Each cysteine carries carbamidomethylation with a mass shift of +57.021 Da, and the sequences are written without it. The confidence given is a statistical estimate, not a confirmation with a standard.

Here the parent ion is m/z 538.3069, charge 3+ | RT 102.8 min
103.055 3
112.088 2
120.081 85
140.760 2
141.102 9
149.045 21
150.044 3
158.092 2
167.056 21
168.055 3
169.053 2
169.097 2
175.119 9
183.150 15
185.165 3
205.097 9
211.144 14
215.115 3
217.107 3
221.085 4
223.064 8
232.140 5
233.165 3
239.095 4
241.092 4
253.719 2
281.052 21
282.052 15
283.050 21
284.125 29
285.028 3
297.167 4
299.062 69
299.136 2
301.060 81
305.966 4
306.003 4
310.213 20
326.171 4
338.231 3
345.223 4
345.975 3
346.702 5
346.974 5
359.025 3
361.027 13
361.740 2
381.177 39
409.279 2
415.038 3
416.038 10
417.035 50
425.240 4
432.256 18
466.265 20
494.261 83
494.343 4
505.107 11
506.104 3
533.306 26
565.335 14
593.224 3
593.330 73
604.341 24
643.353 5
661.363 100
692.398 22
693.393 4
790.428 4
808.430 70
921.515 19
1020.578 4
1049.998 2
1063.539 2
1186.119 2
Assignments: {"y1": 175.119, "y2": 232.140, "y3": 345.223, "y4": 432.256, "y5": 533.306, "y6": 604.341, "y7": 661.363, "y8": 808.430, "y9": 921.515, "y10": 1020.578, "b2": 169.097, "b3": 284.125, "b4": 381.177, "b5": 494.261, "b6": 593.330, "b7": 692.398, "y1-NH3": 158.092, "y2-NH3": 215.115, "y7-H2O": 643.353, "y8-H2O": 790.428, "a2": 141.102, "a5": 466.265, "a6": 565.335, "int PI-CO": 183.150, "int FG": 205.097, "int PI": 211.144, "int PIV": 310.213, "int DPI": 326.171, "int PIVV": 409.279, "int DPIV": 425.240, "imm. R-NH3": 112.088, "imm. F": 120.081}
Proposed peptide: [+26.0157]-AADPIVVLFGATSIGR
Probability: 0.90
Modifications: an acetaldehyde adduct on the N-terminus; Error: +0.3 ppm; Intensity explained: 63%; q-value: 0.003; Species: Clostridioides difficile; Precursor neutral mass: 1611.899 Da; Residues whose order the peaks leave open: A1-A2

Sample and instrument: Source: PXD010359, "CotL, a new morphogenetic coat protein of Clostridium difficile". Species sampled: Clostridioides difficile 630. Experimental condition: strain: 630; material: spores; extract: total spore proteins, urea 8 M. Proteolytic enzyme: trypsin. MS/MS on Q Exactive HF, fragmentation by HCD.